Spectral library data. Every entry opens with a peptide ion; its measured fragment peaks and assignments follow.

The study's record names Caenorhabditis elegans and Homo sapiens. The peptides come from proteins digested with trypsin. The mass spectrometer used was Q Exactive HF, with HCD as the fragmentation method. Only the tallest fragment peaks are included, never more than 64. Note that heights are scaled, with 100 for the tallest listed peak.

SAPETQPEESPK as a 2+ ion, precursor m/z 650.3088
101.072 8 immonium Q
110.072 5
120.081 26
129.103 29 y1-H2O+
130.087 8 y1-NH3+
131.082 29 a2+
147.113 33 y1+
159.077 19 b2+
175.119 7
186.089 4
199.108 49
210.057 7
216.098 10
226.082 9
226.156 4 y2-H2O+
227.103 70
228.135 6 a3+
230.115 7
233.165 41
240.135 7
243.110 5
244.093 34
244.165 24 y2+
258.145 30
261.159 42
276.156 30
310.141 11 internal PET-H2O
327.168 8 internal TQP
328.150 22 internal PET
331.197 15 y3+
338.183 6
345.173 11
345.219 9
355.163 13 internal QPE
356.147 5 internal PEE
357.180 10 a4+
372.191 6
373.172 44
375.203 44
385.172 6 b4+
390.199 100
438.196 10
443.174 11 internal PEES
456.207 16 internal PETQ
460.240 9 y4+
476.252 10
503.283 22
504.246 22
514.253 6
553.262 7 internal PETQP
562.267 33 y10-H2O++
571.273 67 y10++
589.283 4 y5+
615.313 6
632.338 8
633.321 12
686.336 79 y6+
796.390 4 y7-H2O+
797.375 10 y7-NH3+
814.400 6 y7+
915.444 49 y8+
1026.474 6 y9-H2O+
1044.487 23 y9+
1141.536 14 y10+
Chance of being right: 99%

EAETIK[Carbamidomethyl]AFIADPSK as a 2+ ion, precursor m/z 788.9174
110.072 20
112.051 8
120.081 27 immonium F
129.102 32 y1-H2O+
130.086 19 y1-NH3+
136.062 7
136.076 20
141.103 11
147.113 43 y1+
152.057 10
155.081 7
157.097 7 internal PS-CO
169.098 16
169.133 6
171.113 6
173.092 13 a2+
173.128 7
175.119 17
183.076 10 b2-H2O+
183.113 6
183.149 7
185.092 13 internal PS
186.124 14
187.145 6 internal TI-CO
191.118 8 internal AF-CO
197.128 9 internal TI-H2O
200.139 11
201.088 15 b2+
201.124 12
213.087 9 internal DP
215.138 6 internal TI
219.113 11 internal AF
226.119 8
231.098 6 internal ET
234.145 22 y2+
240.134 7
244.093 9
258.147 7
260.197 9
282.181 6
313.187 9 y3-H2O+
330.129 11 b3+
331.198 100 y3+
351.203 14
395.155 10
413.166 20 b4-H2O+
417.199 10
431.176 10 b4+
446.222 8 y4+
512.270 9
517.265 8 y5+
526.251 7 b5-H2O+
590.313 7
703.380 17
771.407 6
777.406 8 y7+
779.899 10 prec-H2O++
800.415 9 b7+
848.461 19 y8+
873.452 17
947.477 8 b8+
1033.570 17 y9+
1146.647 6 y10+
1247.676 8 y11+
Chance of being right: 90%

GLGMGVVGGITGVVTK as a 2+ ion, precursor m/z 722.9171
101.072 27
102.056 19
104.054 15 immonium M
110.072 28
115.087 11
120.081 100
129.103 66 y1-H2O+
130.087 36 y1-NH3+
136.076 74
141.102 11
143.118 28 a2+
147.113 66 y1+
155.082 11
157.134 19
159.092 17
169.098 13
169.134 16
171.113 24 b2+
172.072 13
173.129 18
175.087 21
175.120 24
183.113 13
183.149 20
185.092 11
185.165 15
187.107 17
197.129 17
199.181 15
201.124 43
211.145 14
212.103 13
215.140 14
217.082 12
223.108 96
226.120 17
228.135 56 b3+
229.117 16
233.165 12
244.166 12
248.161 15 y2+
251.102 28
260.197 14
282.183 12
283.176 16
285.155 18
294.182 14
326.173 14
347.229 18 y3+
366.130 42
397.208 13
439.267 13
460.314 12
470.232 16
487.271 11
497.255 14 b6-H2O+
503.320 13 y5+
604.368 14 y6+
676.389 13
747.430 26
831.502 36 y9+
860.509 19
930.559 40 y10+
1086.658 22 y12+
Chance of being right: 99%